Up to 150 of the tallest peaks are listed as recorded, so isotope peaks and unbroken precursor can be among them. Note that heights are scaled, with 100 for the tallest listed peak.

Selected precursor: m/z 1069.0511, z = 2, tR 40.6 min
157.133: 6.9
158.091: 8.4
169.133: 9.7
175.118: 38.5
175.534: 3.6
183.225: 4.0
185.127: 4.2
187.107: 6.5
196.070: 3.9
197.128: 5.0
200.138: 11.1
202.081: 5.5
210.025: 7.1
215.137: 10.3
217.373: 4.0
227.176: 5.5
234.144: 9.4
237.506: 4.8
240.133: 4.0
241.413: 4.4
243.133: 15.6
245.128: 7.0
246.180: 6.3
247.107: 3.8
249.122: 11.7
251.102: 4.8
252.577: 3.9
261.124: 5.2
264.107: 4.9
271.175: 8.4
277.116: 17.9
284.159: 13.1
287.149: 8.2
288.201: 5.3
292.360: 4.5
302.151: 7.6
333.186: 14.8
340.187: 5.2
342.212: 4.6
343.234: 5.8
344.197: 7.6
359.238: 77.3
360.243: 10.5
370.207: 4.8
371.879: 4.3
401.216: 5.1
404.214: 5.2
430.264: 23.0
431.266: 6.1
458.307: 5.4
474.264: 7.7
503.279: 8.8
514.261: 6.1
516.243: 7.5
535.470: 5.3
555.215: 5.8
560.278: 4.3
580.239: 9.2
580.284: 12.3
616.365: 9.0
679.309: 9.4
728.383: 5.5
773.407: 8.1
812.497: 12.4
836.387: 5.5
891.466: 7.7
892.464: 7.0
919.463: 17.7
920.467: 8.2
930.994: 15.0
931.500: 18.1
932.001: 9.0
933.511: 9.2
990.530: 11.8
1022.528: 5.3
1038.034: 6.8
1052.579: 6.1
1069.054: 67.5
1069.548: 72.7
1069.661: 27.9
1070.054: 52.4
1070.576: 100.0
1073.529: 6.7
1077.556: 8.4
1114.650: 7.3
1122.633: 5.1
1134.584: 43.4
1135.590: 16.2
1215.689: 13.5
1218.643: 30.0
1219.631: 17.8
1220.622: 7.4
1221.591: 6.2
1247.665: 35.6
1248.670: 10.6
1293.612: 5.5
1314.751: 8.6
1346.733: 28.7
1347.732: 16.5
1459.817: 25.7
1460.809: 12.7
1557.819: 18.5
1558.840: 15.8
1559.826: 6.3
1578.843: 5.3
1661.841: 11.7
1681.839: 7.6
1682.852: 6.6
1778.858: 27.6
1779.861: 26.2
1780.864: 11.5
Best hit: FEFRPLEPGYGLTVGN[+0.9840]ALR (99%)
PTMs: deamidation on N16 | Formula: C99H149N25O28 | Calculated monoisotopic mass: 2136.1004 Da | Mass error: -6.0 ppm | Bonds covered: 9 of 18 | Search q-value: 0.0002 | Observed mass: 2136.088 Da | Residues the ladder does not order: F1-E2, F3-R4, P5-E7, P8-G9, Y10-G11, L12-G15
Peak annotations:
- y1, 175.12
- y2, 288.20
- y3, 359.24
- y4, 474.26
- y12, 1218.64
- y15, 1557.82
- y17 2+, 930.99
- b2, 277.12
- b4, 580.28
- b7, 919.46
- b9, 1073.53
- b11, 1293.61
- b16, 1778.86
- y1-NH3, 158.09
- y2-NH3, 271.18
- y3-NH3, 342.21
- y5-NH3, 514.26
- a2, 249.12
- a7, 891.47
- parent 2+, 1069.05
- internal PLE, 340.19
- y3 isotope, 360.24
- a7 isotope, 892.46
- b7 isotope, 920.47
- y17 2+ isotope, 931.50
- y17 2+ 2nd isotope, 932.00
- parent 2+ isotope, 1069.55
- parent 2+ 2nd isotope, 1070.05
- b16 isotope, 1779.86
- b16 2nd isotope, 1780.86

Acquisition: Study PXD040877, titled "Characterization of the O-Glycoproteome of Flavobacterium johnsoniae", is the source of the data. The sample was obtained from Flavobacterium johnsoniae UW101. Recorded for this sample: strain: UW101; material: soluble fraction; extract: SDS-PAGE gel bands, trypsin digest. Protein digestion was performed with trypsin. The instrument in this experiment was Orbitrap Fusion Lumos.